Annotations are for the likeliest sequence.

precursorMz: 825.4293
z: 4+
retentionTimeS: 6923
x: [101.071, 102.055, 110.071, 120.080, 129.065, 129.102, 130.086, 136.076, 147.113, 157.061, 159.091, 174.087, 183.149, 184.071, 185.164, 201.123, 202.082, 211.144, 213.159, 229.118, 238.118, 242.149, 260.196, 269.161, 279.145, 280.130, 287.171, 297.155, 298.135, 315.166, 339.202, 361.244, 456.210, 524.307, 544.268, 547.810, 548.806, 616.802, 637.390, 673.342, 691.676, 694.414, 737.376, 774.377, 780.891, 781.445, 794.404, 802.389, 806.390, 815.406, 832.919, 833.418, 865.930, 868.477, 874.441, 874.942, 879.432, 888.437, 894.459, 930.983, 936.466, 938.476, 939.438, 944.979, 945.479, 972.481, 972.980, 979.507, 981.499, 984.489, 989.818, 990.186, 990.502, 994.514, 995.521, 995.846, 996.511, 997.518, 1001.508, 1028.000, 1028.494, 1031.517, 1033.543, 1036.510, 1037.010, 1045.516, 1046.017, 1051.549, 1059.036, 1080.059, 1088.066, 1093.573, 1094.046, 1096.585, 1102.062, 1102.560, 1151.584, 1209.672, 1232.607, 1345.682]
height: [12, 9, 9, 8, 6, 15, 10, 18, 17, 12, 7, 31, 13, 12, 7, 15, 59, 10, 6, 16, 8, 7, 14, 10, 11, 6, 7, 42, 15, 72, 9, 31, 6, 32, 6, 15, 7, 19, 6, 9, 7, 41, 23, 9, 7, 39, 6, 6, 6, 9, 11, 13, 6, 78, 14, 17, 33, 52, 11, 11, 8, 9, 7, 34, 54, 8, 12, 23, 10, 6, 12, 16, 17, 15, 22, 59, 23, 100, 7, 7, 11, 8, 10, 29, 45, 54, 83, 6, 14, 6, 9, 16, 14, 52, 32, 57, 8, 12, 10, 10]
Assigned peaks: 147.113 -> y1, 260.196 -> y2, 361.244 -> y3, 524.307 -> y4, 637.390 -> y5, 694.414 -> y6, 781.445 -> y7, 868.477 -> y8, 997.518 -> y9, 1096.585 -> y10, 1209.672 -> y11, 995.521 -> y26(3+), 202.082 -> b2, 315.166 -> b3, 894.459 -> b15(2+), 981.499 -> b17(2+), 1045.516 -> b18(2+), 1102.062 -> b19(2+), 1151.584 -> b20(2+), 129.102 -> y1-H2O, 130.086 -> y1-NH3, 339.202 -> y6-NH3(2+), 979.507 -> y9-H2O, 184.071 -> b2-H2O, 297.155 -> b3-H2O, 298.135 -> b3-NH3, 972.481 -> b17-H2O(2+), 972.980 -> b17-NH3(2+), 1036.510 -> b18-H2O(2+), 1037.010 -> b18-NH3(2+), 174.087 -> a2, 287.171 -> a3, 183.149 -> internal LP-CO, 185.164 -> internal IV-CO, 201.123 -> internal SL, 211.144 -> internal LP, 213.159 -> internal IV, 229.118 -> internal VE, 242.149 -> internal LQ, 101.071 -> immonium Q, 102.055 -> immonium E, 110.071 -> immonium H, 136.076 -> immonium Y, 1046.017 -> b18(2+)+i, 1102.560 -> b19(2+)+i
Top hit: NSLPLQEEENRVHIQSSQIVESSGLYTLK - firm
Molecular formula: C142H232N40O50
Precursor mass error: +1.2 ppm
Cleavages seen: 15 of 28
Source protein: Cell surface glycoprotein MUC18 (Mcam, Q8R2Y2)
Organism: Mus musculus

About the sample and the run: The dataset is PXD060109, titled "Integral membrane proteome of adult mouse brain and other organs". The biological material was derived from Mus musculus. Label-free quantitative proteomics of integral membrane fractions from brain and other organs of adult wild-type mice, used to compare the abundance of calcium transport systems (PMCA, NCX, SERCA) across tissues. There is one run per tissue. Experimental condition: genotype: wild type; material: bladder; extract: integral membrane fraction (carbonate-extracted); time: adult. Proteolytic enzyme: trypsin.